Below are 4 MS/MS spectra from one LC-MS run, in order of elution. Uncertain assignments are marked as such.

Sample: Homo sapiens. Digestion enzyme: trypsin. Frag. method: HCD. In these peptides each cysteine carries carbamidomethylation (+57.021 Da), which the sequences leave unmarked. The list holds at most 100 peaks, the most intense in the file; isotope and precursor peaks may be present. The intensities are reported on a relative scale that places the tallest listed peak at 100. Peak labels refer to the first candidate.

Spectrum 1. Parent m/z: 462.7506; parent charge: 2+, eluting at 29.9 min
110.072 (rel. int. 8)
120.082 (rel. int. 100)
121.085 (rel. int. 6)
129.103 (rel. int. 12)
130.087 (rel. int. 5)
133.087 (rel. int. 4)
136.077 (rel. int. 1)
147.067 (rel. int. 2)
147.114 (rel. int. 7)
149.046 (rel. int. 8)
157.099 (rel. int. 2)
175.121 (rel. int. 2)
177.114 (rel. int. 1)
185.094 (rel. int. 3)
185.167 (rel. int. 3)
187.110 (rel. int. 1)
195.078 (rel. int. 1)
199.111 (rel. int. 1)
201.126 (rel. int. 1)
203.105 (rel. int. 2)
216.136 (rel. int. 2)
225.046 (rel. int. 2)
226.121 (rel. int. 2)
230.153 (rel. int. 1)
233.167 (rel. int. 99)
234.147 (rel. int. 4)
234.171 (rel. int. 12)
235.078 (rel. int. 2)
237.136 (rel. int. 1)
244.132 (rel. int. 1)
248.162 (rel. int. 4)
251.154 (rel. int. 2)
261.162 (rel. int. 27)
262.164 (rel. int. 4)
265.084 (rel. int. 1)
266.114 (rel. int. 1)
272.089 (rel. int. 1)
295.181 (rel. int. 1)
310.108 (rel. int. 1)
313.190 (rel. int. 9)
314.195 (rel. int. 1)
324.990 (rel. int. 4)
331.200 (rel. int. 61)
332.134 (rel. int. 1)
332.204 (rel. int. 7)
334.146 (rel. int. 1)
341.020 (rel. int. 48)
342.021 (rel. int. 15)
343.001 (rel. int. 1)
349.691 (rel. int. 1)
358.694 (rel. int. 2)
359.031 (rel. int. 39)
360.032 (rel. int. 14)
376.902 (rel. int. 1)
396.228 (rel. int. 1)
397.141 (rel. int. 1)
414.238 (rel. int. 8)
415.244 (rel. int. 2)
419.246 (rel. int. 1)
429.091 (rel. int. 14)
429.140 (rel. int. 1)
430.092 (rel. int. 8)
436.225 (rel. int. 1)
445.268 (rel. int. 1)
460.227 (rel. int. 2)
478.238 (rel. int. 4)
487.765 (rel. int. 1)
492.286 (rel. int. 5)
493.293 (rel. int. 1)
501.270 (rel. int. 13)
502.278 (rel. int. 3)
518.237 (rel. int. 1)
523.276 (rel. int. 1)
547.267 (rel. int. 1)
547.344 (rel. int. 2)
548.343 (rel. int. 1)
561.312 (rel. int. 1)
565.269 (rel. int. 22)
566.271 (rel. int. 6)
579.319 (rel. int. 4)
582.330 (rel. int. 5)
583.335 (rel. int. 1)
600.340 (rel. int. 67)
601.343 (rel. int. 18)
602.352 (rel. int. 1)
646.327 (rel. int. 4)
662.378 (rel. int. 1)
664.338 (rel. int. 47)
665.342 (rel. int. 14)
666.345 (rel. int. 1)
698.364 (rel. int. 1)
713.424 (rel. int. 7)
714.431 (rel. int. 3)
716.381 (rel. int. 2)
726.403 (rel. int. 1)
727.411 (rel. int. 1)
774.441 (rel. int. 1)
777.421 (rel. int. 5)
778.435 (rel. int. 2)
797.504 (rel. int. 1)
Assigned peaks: 147.114 = y1 +K | 234.147 = y2 +S | 331.200 = y3 +P | 478.238 = y4 +M[Oxidation] | 565.269 = y5 +S | 664.338 = y6 +V | 777.421 = y7 +L | 261.162 = b2 +FL | 129.103 = y1-H2O | 130.087 = y1-NH3 | 216.136 = y2-H2O | 313.190 = y3-H2O | 414.238 = y4-CH4SO | 460.227 = y4-H2O | 501.270 = y5-CH4SO | 600.340 = y6-CH4SO | 646.327 = y6-H2O | 713.424 = y7-CH4SO | 233.167 = a2 | 157.099 = internal-PS-CO | 185.094 = internal-PS | 187.110 = internal-VS | 235.078 = internal-SM[Oxidation] | 334.146 = internal-VSM[Oxidation] | 120.082 = imm F | 121.085 = imm F isotope | 234.171 = a2 isotope | 262.164 = b2 isotope | 314.195 = y3-H2O isotope | 332.204 = y3 isotope | 415.244 = y4-CH4SO isotope | 566.271 = y5 isotope | 601.343 = y6-CH4SO isotope | 602.352 = y6-CH4SO 2nd isotope | 665.342 = y6 isotope | 666.345 = y6 2nd isotope | 714.431 = y7-CH4SO isotope
Best candidate: FLVSM[Oxidation]PSK [99%]
Modified residues: oxidation on M5 | Monoisotopic mass: 923.4786 Da | Species: Homo sapiens | Order taken from the database: none

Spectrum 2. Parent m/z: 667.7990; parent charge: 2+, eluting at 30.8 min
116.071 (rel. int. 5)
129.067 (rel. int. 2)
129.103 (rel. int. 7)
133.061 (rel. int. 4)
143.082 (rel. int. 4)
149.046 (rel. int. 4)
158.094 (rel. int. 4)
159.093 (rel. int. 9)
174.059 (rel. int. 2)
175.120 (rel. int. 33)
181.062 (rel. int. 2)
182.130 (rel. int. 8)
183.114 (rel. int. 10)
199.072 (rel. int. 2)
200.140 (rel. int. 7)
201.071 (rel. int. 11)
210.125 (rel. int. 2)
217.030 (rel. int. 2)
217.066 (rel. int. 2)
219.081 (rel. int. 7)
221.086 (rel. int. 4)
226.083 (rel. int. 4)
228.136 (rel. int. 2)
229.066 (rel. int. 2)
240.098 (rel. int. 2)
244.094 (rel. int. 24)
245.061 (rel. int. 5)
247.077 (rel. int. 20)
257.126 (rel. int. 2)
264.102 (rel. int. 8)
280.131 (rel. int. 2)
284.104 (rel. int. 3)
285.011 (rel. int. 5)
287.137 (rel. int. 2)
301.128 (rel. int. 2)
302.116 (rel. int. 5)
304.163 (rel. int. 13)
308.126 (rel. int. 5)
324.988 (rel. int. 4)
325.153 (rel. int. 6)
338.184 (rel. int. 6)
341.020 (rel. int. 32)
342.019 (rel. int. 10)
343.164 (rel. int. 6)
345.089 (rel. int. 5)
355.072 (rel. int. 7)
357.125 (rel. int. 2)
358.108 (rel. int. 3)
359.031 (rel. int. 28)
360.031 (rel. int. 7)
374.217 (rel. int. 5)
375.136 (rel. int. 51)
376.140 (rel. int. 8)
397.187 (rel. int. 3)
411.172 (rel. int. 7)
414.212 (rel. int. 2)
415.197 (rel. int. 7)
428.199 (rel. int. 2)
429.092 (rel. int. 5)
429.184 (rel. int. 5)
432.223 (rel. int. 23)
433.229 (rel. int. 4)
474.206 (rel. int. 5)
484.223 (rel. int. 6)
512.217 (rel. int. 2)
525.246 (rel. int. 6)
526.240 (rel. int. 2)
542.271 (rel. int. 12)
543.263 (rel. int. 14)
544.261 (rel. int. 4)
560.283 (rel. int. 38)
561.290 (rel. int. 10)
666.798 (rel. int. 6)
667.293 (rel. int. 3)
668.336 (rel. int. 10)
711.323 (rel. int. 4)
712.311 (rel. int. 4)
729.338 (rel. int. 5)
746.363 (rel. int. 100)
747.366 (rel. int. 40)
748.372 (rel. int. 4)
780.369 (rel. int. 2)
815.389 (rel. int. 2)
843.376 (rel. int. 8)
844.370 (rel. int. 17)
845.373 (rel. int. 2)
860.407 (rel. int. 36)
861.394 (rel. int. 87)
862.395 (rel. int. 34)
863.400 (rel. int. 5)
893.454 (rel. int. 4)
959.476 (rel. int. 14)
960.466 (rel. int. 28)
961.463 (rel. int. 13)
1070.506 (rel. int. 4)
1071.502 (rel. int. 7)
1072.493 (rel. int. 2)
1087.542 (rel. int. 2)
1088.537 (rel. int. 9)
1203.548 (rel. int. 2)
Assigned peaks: 175.120 = y1 +R | 304.163 = y2 +E | 432.223 = y3 +Q | 560.283 = y4 +Q | 746.363 = y5 +W | 861.394 = y6 +N[Deamidated] | 960.466 = y7 +V | 1203.548 = y9 +DQ | 247.077 = b2 +MD | 375.136 = b3 +Q | 474.206 = b4 +V | 158.094 = y1-NH3 | 287.137 = y2-NH3 | 414.212 = y3-H2O | 415.197 = y3-NH3 | 542.271 = y4-H2O | 729.338 = y5-NH3 | 843.376 = y6-H2O | 844.370 = y6-NH3 | 1070.506 = y8-H2O | 1071.502 = y8-NH3 | 229.066 = b2-H2O | 357.125 = b3-H2O | 358.108 = b3-NH3 | 219.081 = a2 | 200.140 = internal-QV-CO | 228.136 = internal-QV | 244.094 = internal-DQ | 257.126 = internal-QQ | 302.116 = internal-N[Deamidated]W | 343.164 = internal-DQV | 159.093 = imm W | 376.140 = b3 isotope | 433.229 = y3 isotope | 561.290 = y4 isotope | 747.366 = y5 isotope | 748.372 = y5 2nd isotope | 845.373 = y6-NH3 isotope | 862.395 = y6 isotope | 863.400 = y6 2nd isotope | 961.463 = y7 isotope
Best candidate: MDQVN[Deamidated]WQQER [99%]
Modified residues: deamidation on N5 | Monoisotopic mass: 1333.5721 Da | Species: Homo sapiens | Order taken from the database: none

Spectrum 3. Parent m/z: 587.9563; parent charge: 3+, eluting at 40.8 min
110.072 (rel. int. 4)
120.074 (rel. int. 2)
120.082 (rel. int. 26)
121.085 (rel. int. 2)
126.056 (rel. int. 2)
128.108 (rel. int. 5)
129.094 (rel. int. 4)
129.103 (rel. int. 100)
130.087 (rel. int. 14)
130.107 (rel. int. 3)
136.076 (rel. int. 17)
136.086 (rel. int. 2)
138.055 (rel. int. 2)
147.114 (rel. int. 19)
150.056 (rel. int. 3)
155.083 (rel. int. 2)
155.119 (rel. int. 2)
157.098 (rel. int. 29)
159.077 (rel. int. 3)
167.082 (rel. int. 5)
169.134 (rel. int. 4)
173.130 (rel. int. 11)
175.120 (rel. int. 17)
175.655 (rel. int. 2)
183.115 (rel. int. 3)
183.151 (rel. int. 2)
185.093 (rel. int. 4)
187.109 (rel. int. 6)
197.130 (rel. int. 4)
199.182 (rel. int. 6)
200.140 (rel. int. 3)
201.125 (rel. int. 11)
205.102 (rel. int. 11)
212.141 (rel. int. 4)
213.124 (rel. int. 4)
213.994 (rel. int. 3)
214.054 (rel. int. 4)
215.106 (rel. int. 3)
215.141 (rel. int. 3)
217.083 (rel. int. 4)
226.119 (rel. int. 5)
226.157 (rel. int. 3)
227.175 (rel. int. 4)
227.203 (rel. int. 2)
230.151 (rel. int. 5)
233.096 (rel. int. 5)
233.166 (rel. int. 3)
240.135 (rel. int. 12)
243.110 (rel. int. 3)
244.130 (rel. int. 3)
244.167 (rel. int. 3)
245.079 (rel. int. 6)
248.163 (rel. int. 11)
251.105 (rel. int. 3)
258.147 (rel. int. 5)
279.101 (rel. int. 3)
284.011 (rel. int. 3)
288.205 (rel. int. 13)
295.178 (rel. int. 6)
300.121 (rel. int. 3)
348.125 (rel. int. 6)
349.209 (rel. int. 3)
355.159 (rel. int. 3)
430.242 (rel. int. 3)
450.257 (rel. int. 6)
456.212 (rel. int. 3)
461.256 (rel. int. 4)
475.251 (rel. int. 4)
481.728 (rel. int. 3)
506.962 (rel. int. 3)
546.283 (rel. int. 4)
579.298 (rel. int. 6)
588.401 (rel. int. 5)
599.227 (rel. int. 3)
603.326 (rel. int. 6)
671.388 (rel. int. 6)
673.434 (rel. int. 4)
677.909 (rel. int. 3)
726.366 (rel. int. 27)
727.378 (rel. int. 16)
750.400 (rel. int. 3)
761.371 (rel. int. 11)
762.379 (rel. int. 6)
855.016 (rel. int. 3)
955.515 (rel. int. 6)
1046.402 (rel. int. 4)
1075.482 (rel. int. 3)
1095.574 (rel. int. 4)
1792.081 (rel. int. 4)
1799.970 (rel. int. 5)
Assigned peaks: 147.114 = y1 +K | 248.163 = y2 +T | 349.209 = y3 +T | 450.257 = y4 +T | 579.298 = y5 +E | 726.366 = y6 +F | 955.515 = y8 +TK | 157.098 = b2 +GV | 258.147 = b3 +T | 130.087 = y1-NH3 | 1095.574 = y10-CH4SO | 240.135 = b3-H2O | 129.103 = a2 | 230.151 = a3 | 173.130 = internal-VT-CO | 183.115 = internal-VT-H2O | 187.109 = internal-DV-CO | 201.125 = internal-VT | 205.102 = internal-TM-CO | 215.106 = internal-DV | 233.096 = internal-TM | 348.125 = internal-TMD | 120.082 = imm F | 121.085 = imm F isotope | 130.107 = a2 isotope
Best candidate: GVTMDVGM[Oxidation]TKFETTTK [70%] or GVTM[Oxidation]DVGMTKFETTTK [25%]
Localization is not certain.
Species: Homo sapiens

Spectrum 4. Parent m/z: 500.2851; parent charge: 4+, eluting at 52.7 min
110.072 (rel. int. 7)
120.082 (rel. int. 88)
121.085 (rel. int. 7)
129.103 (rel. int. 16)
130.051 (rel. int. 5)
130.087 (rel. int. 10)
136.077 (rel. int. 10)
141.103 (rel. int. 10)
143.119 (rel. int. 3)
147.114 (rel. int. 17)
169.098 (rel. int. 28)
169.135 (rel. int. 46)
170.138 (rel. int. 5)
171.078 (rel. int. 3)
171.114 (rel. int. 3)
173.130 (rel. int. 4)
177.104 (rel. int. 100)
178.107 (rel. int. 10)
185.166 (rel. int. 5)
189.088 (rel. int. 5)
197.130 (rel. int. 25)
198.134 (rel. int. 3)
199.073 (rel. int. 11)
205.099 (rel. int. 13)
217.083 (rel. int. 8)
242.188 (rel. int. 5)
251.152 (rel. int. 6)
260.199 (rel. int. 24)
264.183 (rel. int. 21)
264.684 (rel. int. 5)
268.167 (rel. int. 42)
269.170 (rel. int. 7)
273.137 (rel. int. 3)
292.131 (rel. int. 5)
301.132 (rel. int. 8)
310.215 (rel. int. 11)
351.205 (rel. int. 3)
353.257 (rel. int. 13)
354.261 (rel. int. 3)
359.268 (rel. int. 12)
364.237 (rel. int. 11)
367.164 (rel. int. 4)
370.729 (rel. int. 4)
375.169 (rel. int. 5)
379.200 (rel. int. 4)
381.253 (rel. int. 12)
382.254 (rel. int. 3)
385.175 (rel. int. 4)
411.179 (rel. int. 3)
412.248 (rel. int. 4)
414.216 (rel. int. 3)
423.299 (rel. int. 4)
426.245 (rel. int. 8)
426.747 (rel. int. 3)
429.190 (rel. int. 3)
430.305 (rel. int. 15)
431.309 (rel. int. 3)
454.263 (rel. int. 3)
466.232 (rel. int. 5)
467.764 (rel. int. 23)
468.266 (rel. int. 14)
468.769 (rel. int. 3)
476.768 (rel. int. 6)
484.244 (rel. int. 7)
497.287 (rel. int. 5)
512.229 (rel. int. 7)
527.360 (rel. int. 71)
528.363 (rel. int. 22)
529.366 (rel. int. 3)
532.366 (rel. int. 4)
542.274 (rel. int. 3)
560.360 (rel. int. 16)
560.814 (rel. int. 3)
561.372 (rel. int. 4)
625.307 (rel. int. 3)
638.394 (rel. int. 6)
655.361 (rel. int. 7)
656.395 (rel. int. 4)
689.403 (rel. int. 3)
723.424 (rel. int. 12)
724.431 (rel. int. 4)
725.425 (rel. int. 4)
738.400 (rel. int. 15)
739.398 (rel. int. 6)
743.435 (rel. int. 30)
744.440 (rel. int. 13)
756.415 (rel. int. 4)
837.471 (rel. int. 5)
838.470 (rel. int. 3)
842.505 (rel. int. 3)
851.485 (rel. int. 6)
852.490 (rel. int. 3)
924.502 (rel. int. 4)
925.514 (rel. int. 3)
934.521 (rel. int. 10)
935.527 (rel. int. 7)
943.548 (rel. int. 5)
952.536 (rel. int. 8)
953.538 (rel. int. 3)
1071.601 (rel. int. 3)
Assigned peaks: 147.114 = y1 +K | 260.199 = y2 +I | 359.268 = y3 +V | 430.305 = y4 +A | 527.360 = y5 +P | 264.183 = y5^2+ | 743.435 = y7 +SE | 842.505 = y8 +V | 943.548 = y9 +T | 205.099 = b2 +GF | 129.103 = y1-H2O | 130.087 = y1-NH3 | 242.188 = y2-H2O | 638.394 = y6-H2O | 725.425 = y7-H2O | 177.104 = a2 | 141.103 = internal-PA-CO | 143.119 = internal-AV-CO | 169.098 = internal-PA | 169.135 = internal-PV-CO | 171.114 = internal-AV | 189.088 = internal-SE-CO | 197.130 = internal-PV | 199.073 = internal-SE-H2O | 217.083 = internal-SE | 251.152 = internal-LH | 268.167 = internal-PAV | 273.137 = internal-HY-CO | 292.131 = internal-YQ | 301.132 = internal-HY | 310.215 = internal-PVL | 364.237 = internal-LLH | 381.253 = internal-PAVI | 385.175 = internal-SEPA | 414.216 = internal-LHY | 423.299 = internal-PVLL | 429.190 = internal-HYQ | 542.274 = internal-LHYQ | 560.360 = internal-PVLLH | 723.424 = internal-PVLLHY | 110.072 = imm H | 120.082 = imm F | 136.077 = imm Y | 121.085 = imm F isotope | 170.138 = internal-PV-CO isotope | 178.107 = a2 isotope | 198.134 = internal-PV isotope | 264.684 = y5^2+ isotope | 269.170 = internal-PAV isotope | 382.254 = internal-PAVI isotope | 431.309 = y4 isotope | 528.363 = y5 isotope | 529.366 = y5 2nd isotope | 724.431 = internal-PVLLHY isotope | 744.440 = y7 isotope
Best candidate: GFPVLLHYQTVSEPAVIK [99%]
Modified residues: none | Monoisotopic mass: 1997.0986 Da | Species: Homo sapiens | Order taken from the database: G1-F2, P3-Q9, S12-E13